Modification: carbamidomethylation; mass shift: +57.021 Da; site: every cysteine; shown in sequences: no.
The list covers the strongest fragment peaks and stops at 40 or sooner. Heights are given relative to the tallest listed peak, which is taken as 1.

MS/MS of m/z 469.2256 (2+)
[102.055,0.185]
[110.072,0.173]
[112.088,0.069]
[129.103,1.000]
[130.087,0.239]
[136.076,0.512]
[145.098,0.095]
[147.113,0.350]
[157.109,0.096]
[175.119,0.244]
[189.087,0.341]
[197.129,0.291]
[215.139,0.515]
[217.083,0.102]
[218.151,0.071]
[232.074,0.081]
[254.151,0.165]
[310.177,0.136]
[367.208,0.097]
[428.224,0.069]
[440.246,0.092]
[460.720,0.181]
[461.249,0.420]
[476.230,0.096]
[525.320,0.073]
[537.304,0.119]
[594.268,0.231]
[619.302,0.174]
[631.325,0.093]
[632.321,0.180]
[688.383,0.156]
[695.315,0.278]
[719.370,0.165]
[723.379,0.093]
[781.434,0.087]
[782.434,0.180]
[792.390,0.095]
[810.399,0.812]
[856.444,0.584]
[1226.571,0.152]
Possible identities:
- ELTYM[Oxidation]HK, 0.98
Mods: oxidation on M5
Molecular formula: C41H64N10O13S
Mass error: -0.9 ppm
Share of listed intensity explained: 41%
Precursor neutral mass: 936.437 Da
Stretches of unproven order: E1-L2, Y4-H6
Interpreted peaks:
a1	102.06
imm(H)	110.07
y1-H2O	129.10
y1-NH3	130.09
imm(Y)	136.08
y1	147.11
a2	215.14
y3-CH4SO	367.21
prec-NH3²⁺	460.72
y4	594.27
y5	695.32

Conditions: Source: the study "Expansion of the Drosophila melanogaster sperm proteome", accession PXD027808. This sample is of Drosophila melanogaster origin. Sample details: strain: w1118; material: sperm from seminal vesicles; time: 7 days old; medium: cornmeal medium. Proteolytic enzyme: trypsin. Spectra from Q Exactive.